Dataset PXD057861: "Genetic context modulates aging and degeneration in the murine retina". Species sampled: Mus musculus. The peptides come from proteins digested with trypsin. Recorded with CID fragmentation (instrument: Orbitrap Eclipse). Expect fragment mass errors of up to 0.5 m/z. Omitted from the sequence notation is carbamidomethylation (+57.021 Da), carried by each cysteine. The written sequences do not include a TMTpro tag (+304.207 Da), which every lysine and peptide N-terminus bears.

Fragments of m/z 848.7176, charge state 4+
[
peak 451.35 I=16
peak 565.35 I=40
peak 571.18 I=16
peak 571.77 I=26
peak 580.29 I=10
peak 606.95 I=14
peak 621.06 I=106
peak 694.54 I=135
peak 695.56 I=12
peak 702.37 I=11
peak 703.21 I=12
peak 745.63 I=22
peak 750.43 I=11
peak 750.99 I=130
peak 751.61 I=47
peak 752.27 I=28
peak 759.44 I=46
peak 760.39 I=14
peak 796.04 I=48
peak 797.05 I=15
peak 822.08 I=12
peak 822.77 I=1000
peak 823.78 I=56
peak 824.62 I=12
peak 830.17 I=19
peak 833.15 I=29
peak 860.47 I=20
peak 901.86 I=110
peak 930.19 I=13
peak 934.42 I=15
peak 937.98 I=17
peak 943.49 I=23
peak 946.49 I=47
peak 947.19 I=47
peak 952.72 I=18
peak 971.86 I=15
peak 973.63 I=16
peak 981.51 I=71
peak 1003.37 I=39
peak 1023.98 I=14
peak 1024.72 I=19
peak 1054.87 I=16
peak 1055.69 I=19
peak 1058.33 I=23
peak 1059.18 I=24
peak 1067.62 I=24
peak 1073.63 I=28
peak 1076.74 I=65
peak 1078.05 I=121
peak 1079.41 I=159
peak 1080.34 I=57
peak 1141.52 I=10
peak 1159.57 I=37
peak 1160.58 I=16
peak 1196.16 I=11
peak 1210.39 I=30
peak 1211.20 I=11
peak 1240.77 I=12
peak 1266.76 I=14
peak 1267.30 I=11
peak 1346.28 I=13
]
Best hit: EKFGAVFLWDTGSSVGEITGHNK 0.99
Modifications: only the fixed ones; Chemical formula: C136[13C]21H242N32[15N]6O44; Species: Mus musculus; Observed mass: 3390.841 Da; Residues the ladder does not order: E1-V6, W9-D10, G12-V15, G16-E17, G20-H21, N22-K23
Fragment matches: b7++ (694.54); b8++ (750.99); b10++ (901.86); b6++ (621.06); y17++ (1076.74); y13++ (796.04); y15++ (946.49); y4 (759.44); y2 (565.35); y8 (1159.57); b17++ (1210.39); y12++ (745.63); y5 (860.47); y8 isotope (1160.58); y4 isotope (760.39)